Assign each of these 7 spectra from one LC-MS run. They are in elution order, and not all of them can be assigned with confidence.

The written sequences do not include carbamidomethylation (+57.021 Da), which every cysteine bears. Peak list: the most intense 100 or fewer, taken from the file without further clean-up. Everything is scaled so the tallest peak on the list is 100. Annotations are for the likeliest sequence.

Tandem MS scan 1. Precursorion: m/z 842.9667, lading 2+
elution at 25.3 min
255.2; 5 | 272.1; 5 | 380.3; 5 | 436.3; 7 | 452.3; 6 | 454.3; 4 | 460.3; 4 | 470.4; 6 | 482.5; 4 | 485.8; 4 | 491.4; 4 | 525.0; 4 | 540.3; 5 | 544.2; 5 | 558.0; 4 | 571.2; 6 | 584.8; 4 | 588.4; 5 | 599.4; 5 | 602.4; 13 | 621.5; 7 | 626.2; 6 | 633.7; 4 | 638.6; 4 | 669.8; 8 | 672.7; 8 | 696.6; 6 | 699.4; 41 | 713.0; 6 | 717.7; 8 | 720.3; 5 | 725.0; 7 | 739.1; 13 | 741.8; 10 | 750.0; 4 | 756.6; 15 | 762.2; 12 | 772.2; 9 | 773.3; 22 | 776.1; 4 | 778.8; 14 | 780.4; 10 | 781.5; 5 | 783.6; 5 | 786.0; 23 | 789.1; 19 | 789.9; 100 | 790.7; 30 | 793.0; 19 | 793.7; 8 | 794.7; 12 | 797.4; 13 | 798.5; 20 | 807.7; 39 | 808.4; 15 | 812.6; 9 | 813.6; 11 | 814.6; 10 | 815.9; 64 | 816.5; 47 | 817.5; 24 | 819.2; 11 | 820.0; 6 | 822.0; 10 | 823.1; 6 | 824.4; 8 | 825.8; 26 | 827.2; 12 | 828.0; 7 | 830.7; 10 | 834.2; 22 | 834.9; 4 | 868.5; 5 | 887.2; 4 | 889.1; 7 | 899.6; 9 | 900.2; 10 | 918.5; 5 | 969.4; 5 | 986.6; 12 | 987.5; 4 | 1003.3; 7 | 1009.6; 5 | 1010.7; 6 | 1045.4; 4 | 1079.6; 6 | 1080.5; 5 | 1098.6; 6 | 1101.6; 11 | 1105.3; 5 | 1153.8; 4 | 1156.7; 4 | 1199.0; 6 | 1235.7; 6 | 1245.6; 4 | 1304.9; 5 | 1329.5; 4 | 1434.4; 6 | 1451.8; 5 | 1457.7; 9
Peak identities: y4 460.3; y5 +Q 588.4; y7 +NI 815.9; y10 +GGG 986.6; y11 +N[+0.9840] 1101.6; y14 +LEN 1457.7; b4 470.4; b6 +NN[+0.9840] 699.4; b7 +G 756.6; b8 +G 813.6; b14 1451.8; y7-17 798.5; b4-18 452.3; b11-18 1079.6; p-18^2 834.2; y10 13C 987.5
Sequence: KVLENN[+0.9840]GGGNIQIISK (confidence 0.98)
Calculated mass: 1683.9155 Da

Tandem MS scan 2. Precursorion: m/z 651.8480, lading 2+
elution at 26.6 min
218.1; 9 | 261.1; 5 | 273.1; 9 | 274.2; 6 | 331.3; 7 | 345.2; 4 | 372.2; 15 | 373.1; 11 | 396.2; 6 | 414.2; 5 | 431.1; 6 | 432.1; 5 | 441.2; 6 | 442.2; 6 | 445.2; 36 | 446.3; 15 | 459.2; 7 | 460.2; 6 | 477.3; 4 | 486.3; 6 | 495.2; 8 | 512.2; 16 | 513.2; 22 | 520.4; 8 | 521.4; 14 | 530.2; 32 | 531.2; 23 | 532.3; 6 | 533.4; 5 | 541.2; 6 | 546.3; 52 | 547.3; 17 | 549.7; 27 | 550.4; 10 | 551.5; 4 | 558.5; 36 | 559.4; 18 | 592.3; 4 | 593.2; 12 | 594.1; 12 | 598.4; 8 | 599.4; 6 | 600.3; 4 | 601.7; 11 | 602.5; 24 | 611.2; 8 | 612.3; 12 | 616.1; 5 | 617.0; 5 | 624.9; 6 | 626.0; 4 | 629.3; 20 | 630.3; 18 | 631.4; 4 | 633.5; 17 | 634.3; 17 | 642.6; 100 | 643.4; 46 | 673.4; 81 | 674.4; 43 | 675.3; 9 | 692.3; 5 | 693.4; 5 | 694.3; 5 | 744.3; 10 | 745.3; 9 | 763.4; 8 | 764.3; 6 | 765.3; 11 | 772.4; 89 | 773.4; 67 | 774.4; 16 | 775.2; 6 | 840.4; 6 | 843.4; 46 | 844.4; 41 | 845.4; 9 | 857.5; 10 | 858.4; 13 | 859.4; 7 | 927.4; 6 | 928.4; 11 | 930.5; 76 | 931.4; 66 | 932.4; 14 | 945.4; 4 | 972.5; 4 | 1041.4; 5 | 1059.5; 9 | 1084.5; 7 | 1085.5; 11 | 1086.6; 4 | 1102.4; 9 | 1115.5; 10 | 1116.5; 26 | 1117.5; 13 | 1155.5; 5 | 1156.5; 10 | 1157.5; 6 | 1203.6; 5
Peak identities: y2 +AK 218.1; y3 +L 331.3; y4 +N[+0.9840] 446.3; y5 +I 559.4; y6 +D 674.4; y7 +V 773.4; y8 +A 844.4; y9 +S 931.4; y10 +Q 1059.5; y11 +G 1116.5; y12 +S 1203.6; y12^2 602.5; b4 372.2; b5 +S 459.2; b6 +A 530.2; b7 +V 629.3; b8 +D 744.3; b9 +I 857.5; b10 +N[+0.9840] 972.5; b11 +L 1085.5; b12 +A 1156.5; y10-18 1041.4; b5-18 441.2; b6-18 512.2; b6-17 513.2; b7-18 611.2; b7-17 612.3; b9-17 840.4; a5 431.1; p-18^2 642.6; y6 13C 675.3; y7 13C 774.4; y8 13C 845.4; y9 13C 932.4; b11 13C 1086.6; y11 13C 1117.5; b12 13C 1157.5
Sequence: VSGQSAVDIN[+0.9840]LAK (confidence 0.95)
Calculated mass: 1301.6827 Da

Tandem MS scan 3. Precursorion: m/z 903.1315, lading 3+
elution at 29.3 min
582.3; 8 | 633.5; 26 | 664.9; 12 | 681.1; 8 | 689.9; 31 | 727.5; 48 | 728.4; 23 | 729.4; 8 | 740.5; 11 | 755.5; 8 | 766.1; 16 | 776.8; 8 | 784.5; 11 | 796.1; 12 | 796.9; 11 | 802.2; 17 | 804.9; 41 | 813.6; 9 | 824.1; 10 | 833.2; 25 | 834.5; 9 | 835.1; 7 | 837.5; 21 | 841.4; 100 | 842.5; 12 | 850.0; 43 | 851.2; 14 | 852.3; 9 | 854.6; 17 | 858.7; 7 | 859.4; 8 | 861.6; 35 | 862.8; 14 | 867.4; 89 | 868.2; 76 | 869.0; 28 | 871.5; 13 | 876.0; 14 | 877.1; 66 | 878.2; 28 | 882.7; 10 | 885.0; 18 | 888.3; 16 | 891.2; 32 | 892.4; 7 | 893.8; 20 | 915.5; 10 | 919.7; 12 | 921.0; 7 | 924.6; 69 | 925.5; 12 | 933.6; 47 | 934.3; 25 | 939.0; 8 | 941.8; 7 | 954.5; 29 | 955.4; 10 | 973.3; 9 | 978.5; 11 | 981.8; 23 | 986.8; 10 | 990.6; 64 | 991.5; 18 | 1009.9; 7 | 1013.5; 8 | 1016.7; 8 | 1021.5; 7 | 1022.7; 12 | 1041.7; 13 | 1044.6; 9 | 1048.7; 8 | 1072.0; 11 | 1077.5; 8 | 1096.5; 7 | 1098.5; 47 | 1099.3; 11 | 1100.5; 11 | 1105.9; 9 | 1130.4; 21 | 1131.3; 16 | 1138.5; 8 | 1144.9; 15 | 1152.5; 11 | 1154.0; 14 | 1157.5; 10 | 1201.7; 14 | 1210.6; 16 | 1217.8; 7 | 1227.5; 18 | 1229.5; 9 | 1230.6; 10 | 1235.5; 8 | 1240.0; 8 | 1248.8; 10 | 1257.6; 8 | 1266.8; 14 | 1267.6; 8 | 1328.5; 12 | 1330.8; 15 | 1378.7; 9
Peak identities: y6 727.5; y7 +N 841.4; y8 +I 954.5; y9 +S 1041.7; y10 +G 1098.5; y11 +E 1227.5; y12^2 +T 664.9; y15^2 +QEI 850.0; y18^2 +EAG 978.5; y23^2 1235.5; b12^2 633.5; b13 +I 1378.7; b13^2 689.9; b14^2 +T 740.5; b15^2 +E 804.9; b17^2 +GS 877.1; b18^2 +I 933.6; b19^2 +N 990.6; b24^2 1266.8; b18-18^2 924.6; y11-17 or b23^2 1210.6; y6 13C 728.4; y7 13C 842.5; y8 13C 955.4
Sequence: VHTGDKIEAGQEITEGSINPNDILR with an M+1 precursor (confidence 0.99)
Calculated mass: 2705.3620 Da

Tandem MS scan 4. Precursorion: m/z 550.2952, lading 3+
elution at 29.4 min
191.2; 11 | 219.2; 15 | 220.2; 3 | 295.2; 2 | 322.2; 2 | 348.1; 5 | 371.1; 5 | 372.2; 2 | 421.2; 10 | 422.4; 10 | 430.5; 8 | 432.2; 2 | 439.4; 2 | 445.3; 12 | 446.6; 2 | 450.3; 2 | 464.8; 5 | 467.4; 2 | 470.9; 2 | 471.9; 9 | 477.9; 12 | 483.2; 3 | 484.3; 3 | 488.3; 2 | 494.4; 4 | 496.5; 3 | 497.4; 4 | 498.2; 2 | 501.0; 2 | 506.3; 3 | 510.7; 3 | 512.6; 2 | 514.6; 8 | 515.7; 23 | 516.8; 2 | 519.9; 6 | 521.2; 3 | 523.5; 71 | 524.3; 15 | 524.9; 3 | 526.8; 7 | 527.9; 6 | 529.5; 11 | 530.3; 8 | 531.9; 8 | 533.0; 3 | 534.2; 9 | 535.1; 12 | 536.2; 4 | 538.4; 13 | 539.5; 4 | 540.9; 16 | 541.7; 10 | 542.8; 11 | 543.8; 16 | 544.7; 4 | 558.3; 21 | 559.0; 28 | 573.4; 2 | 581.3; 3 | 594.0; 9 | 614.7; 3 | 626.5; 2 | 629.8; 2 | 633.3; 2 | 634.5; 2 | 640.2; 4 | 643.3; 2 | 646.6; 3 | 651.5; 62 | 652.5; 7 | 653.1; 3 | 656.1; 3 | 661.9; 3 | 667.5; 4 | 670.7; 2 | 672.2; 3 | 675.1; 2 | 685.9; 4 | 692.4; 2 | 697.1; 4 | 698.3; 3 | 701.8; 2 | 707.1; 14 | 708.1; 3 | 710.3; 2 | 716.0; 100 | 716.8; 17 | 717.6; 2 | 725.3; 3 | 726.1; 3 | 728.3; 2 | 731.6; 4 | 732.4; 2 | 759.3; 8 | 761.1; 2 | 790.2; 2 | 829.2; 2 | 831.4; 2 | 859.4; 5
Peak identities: y2 +FR 322.2; y3 +V 421.2; y5 +IV 633.3; y7^2 +PE 430.5; y10^2 +GAK 558.3; y11^2 +A 594.0; y12^2 +N[+0.9840] 651.5; y13^2 +E 716.0; y13^3 477.9; b2 +AF 219.2; b3 +E 348.1; b5 +N[+0.9840]A 534.2; y13-18^2 707.1; b4-18 445.3; a2 191.2
Sequence: AFEN[+0.9840]AGAKPEIVVFR (confidence 0.95)
Calculated mass: 1647.8621 Da

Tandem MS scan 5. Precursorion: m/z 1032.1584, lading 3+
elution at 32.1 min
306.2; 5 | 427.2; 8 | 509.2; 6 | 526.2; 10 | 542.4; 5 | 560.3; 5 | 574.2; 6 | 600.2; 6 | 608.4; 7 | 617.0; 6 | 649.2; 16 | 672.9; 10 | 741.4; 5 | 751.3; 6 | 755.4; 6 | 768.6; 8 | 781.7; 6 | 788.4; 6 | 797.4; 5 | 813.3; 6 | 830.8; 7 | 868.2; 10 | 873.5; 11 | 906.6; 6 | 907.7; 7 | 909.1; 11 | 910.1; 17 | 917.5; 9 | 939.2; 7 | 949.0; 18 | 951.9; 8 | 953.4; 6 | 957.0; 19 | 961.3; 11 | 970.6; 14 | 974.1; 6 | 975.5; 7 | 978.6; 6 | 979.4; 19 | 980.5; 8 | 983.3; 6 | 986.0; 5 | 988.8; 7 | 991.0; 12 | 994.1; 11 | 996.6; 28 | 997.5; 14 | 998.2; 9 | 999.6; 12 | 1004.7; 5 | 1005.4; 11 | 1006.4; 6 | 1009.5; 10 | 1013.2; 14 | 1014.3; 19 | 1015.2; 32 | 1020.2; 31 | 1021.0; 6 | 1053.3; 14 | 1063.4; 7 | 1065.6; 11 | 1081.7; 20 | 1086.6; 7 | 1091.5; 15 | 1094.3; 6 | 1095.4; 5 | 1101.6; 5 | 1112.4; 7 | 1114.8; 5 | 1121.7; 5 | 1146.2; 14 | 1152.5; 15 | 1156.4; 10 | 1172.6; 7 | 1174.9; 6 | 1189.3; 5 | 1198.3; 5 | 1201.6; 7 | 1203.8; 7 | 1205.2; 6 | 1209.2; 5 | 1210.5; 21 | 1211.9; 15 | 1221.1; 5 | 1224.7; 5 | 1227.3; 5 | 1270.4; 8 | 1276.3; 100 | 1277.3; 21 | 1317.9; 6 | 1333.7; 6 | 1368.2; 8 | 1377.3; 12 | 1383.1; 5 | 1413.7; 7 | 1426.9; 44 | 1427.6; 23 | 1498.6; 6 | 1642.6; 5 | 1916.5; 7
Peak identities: y5 574.2; y8 +NND 917.5; y10 +AL 1101.6; y11^2 +N 608.4; y12^2 +E 672.9; y18^2 996.6; y19^2 +L 1053.3; y20^2 +G 1081.7; y22^2 +EE 1210.5; y23^2 +M 1276.3; y25^2 +TI 1383.1; y26^2 +S 1426.9; b5-17 526.2; b11-17 1172.6; y21^2 or b21^2 1146.2
Sequence: QLSTIMEEGLSSEESQENALNNDADLKK with an M+1 precursor (confidence 0.80); Q[+0.9840]LSTIMEEGLSSEESQENALNNDADLKK (confidence 0.20)
The 1 Da shift has two readings: isotope or deamidation.

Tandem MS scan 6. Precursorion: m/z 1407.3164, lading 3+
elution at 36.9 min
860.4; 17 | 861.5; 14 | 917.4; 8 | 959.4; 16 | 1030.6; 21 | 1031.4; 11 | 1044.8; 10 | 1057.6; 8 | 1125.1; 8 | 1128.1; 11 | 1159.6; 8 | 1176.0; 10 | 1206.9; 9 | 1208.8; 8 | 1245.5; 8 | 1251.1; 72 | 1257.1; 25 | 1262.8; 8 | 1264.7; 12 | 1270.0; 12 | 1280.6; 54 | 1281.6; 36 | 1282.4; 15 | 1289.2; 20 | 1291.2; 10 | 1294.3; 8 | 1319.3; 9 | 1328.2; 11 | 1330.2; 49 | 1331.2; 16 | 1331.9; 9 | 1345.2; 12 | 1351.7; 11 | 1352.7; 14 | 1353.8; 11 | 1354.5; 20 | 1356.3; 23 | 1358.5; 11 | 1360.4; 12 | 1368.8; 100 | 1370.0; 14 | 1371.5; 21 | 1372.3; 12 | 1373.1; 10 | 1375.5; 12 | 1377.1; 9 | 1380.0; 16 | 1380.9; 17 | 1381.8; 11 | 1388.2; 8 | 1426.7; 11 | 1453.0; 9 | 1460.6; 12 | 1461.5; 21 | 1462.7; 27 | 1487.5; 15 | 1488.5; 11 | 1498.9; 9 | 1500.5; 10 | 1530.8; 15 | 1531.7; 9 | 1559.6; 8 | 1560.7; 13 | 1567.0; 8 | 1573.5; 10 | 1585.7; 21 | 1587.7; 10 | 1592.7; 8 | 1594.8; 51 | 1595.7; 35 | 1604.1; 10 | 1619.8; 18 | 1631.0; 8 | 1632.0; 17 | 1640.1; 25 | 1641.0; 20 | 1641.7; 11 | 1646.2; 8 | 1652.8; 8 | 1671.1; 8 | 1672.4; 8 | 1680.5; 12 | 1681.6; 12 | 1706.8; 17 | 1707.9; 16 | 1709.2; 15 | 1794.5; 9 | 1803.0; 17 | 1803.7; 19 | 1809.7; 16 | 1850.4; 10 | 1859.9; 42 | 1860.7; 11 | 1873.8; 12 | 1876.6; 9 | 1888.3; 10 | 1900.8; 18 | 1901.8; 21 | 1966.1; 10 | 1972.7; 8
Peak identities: y7 860.4; y8 +V 959.4; y11 +PSH 1280.6; y12 +A 1351.7; y13 +F 1498.9; y14 +S 1585.7; y16 +CQ 1873.8; y18^2 +TL 1044.8; y27^2 1594.8; y31^2 1803.0; y32^2 +N 1859.9; b9 1030.6; b10 +E 1159.6; b13 +SVD 1460.6; b14 +V 1559.6; b15 +F 1706.8; y11-18 1262.8; y22^2 or y34^3 1330.2; y11 13C 1281.6; b15 13C 1707.9
Sequence: DDRLNSLTDESVDVFYTCTLCQSFAPSHVCVVTPER with an M+2 precursor (confidence 0.70); DDRLNSLTDESVDVFYTCTLCQ[+0.9840]SFAPSHVCVVTPER with an M+1 precursor (confidence 0.15)
The 1 Da shift has two readings: isotope or deamidation.

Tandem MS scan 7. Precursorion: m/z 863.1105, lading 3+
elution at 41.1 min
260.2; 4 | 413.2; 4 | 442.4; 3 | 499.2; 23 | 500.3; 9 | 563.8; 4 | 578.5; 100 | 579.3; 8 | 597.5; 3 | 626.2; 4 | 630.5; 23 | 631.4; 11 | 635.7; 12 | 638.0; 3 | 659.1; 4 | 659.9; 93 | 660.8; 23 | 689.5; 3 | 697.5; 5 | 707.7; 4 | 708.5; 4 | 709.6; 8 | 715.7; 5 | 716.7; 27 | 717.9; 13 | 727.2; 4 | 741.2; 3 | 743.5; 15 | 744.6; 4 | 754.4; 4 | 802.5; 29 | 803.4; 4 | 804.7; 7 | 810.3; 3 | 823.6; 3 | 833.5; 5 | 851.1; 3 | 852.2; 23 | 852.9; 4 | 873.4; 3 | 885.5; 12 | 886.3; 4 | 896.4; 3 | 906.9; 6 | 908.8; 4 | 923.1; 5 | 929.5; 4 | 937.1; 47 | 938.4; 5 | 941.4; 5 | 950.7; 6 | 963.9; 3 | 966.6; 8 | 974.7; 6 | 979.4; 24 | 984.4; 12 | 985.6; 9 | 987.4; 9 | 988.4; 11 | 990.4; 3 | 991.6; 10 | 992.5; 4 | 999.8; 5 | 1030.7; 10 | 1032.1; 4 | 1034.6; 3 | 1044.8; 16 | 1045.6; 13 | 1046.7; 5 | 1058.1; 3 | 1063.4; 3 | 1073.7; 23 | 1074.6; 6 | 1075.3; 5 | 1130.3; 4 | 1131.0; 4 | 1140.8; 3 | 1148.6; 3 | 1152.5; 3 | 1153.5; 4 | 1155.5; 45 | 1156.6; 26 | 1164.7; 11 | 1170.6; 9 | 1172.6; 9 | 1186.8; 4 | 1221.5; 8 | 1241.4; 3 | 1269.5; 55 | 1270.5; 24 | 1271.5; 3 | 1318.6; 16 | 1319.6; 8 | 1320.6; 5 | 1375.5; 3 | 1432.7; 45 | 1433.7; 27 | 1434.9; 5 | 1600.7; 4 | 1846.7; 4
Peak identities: y2 +LK 260.2; y5 +PAA 499.2; y6 +M 630.5; y7 +L 743.5; y9 +DE 987.4; y11 +PA 1155.5; y11^2 578.5; y12 +Y 1318.6; y12^2 659.9; y13^2 +V 709.6; y15^2 +N[+0.9840]A 802.5; y16^2 +V 852.2; y18^2 +GL 937.1; y20^2 +SW 1073.7; y21^2 +L 1130.3; b9 885.5; b10 +V 984.4; b12 +N[+0.9840]A 1170.6; b13 +V 1269.5; b13^2 635.7; b14 +Y 1432.7; b14^2 716.7; b16 +PA 1600.7; b18^2 +DE 923.1; b19^2 +L 979.4; b20^2 +M 1044.8; b23^2 +PAA 1164.7; b24^2 +L 1221.5; b8-18 754.4; b12-18 1152.5; y5 13C 500.3; y6 13C 631.4; y7 13C 744.6; b9 13C 886.3; b10 13C 985.6; y11 13C 1156.6; b13 13C 1270.5; y12 13C 1319.6; b14 13C 1433.7
Sequence: AADALSWGLVN[+0.9840]AVYPADELMPAALK (confidence 0.98)
Calculated mass: 2586.3040 Da

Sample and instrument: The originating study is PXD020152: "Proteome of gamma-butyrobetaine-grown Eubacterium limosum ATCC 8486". The sample material stems from Eubacterium limosum. The protease used was trypsin. Instrument for these spectra: Orbitrap Fusion. Fragment masses are of low resolution, good to about 0.5 m/z.